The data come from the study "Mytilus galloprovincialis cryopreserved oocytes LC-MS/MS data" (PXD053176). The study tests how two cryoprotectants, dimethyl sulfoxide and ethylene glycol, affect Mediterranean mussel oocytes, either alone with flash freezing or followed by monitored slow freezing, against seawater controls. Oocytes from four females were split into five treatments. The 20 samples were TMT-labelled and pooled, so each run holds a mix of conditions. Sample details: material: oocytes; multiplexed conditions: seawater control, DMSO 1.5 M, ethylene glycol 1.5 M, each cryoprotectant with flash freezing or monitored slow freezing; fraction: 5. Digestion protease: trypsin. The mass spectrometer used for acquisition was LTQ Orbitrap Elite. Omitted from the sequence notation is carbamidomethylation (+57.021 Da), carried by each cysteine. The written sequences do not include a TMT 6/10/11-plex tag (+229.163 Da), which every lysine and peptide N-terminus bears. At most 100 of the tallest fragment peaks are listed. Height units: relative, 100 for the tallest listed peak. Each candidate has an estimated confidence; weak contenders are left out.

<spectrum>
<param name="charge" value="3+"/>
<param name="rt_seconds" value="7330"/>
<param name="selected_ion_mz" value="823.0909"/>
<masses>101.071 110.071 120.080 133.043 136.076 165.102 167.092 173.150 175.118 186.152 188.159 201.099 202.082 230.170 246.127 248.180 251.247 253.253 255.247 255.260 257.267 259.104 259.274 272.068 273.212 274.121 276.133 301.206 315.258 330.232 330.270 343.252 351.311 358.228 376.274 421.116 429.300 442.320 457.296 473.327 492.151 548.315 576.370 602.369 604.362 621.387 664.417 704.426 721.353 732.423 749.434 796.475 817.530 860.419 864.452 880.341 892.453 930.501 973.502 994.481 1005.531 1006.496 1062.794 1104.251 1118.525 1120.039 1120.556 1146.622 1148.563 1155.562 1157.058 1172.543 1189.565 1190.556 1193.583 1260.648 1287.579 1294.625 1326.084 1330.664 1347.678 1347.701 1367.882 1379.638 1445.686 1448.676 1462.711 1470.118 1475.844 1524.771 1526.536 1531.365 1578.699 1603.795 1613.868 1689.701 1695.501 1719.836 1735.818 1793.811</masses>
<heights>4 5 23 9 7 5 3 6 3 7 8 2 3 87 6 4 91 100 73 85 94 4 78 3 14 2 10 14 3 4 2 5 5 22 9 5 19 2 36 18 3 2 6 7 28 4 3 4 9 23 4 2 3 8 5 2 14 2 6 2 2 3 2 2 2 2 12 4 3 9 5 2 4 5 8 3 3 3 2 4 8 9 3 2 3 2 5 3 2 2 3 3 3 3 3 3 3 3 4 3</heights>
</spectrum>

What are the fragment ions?
721.353 (y4), 1146.622 (y8), 1347.701 (y10), 1462.711 (y11), 1735.818 (y13), 301.206 (b1), 358.228 (b2), 457.296 (b3), 604.362 (b4), 732.423 (b5), 892.453 (b6), 1005.531 (b7), 1120.556 (b8), 860.419 (y5-NH3), 973.502 (y6-NH3), 1330.664 (y10-NH3), 1445.686 (y11-NH3), 1189.565 (b9-H2O), 1190.556 (b9-NH3), 273.212 (a1), 330.232 (a2), 429.300 (a3), 576.370 (a4), 704.426 (a5), 864.452 (a6), 259.104 (SNG internal), 101.071 (immonium Q), 120.080 (immonium F), 133.043 (immonium C(cam)), 230.170 (cleaved tag)

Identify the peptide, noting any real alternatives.
AGVFQCIDSNGVIRKDDD (99%)

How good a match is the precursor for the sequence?
-2.8 ppm, based on a calculated m/z of 823.0932.